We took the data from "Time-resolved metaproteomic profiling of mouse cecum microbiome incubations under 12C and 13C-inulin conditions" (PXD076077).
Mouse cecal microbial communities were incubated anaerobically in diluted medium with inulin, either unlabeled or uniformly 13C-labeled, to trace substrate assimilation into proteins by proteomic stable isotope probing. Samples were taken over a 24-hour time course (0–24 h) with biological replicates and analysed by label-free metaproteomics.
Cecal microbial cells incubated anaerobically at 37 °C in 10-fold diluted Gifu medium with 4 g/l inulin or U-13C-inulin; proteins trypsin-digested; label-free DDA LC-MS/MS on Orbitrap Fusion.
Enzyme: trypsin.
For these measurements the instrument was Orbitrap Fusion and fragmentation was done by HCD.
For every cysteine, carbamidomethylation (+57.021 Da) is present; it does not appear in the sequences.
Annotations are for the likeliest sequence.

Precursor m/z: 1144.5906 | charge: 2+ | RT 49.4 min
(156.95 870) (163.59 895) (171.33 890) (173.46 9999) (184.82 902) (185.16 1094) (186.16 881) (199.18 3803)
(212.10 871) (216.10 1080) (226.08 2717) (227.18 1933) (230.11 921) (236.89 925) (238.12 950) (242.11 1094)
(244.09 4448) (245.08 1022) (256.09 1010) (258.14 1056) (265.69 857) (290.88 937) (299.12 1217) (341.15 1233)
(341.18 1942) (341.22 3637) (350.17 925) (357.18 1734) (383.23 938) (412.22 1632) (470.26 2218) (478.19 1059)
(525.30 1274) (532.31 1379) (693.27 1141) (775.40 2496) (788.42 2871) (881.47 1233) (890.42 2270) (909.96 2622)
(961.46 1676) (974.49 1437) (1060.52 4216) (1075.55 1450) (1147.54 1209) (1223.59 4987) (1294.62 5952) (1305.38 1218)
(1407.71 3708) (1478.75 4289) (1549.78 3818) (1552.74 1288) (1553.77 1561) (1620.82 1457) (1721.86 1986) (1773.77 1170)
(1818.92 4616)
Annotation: 532.31 = y4; 775.40 = y6; 890.42 = y7; 1060.52 = y9; 1223.59 = y10; 1294.62 = y11; 1407.71 = y12; 1478.75 = y13; 1549.78 = y14; 1620.82 = y15; 1721.86 = y16; 1818.92 = y17; 909.96 = y17++; 974.49 = y18++; 227.18 = b2; 341.22 = b3; 470.26 = b4; 881.47 = b9; 258.14 = y2-NH3; 199.18 = a2; 216.10 = internal NE-CO; 226.08 = internal NE-H2O; 244.09 = internal NE; 341.15 = internal NEP; 341.18 = internal PTAA; 357.18 = internal INE; 412.22 = internal PTAAA; 525.30 = internal PTAAAL
Suggested sequence: IINEPTAAALAYGLDNEKEQK (confidence 99%)
Theoretical neutral mass: 2287.1696 Da | Precursor error: -1.3 ppm | Bond coverage: 14 of 20 | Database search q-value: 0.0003 | Precursor neutral mass: 2287.167 Da